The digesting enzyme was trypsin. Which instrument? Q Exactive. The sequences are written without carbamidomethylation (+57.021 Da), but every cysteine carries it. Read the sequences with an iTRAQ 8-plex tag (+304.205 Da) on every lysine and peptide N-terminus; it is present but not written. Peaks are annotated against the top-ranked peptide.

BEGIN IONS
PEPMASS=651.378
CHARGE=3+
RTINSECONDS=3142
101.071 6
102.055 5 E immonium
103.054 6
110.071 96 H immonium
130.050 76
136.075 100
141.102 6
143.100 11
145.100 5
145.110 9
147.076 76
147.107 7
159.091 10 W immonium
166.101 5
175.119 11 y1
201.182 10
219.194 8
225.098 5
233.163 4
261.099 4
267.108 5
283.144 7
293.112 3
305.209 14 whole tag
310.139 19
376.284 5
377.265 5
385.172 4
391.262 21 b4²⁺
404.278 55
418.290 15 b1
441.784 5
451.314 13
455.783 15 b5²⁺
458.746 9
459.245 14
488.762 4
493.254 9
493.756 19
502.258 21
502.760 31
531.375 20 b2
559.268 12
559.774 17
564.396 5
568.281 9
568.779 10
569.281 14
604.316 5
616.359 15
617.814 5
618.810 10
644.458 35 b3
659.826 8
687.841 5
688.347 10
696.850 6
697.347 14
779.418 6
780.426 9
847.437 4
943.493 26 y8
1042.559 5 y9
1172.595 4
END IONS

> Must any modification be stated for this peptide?
None to report.

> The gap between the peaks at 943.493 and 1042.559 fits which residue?
The gap comes to 99.066. The residue that fits is valine (V), residue mass 99.068.

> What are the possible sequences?
LLLHEVPTGEVWVR [confident, 98%]

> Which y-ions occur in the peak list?
y1, y8 and y9.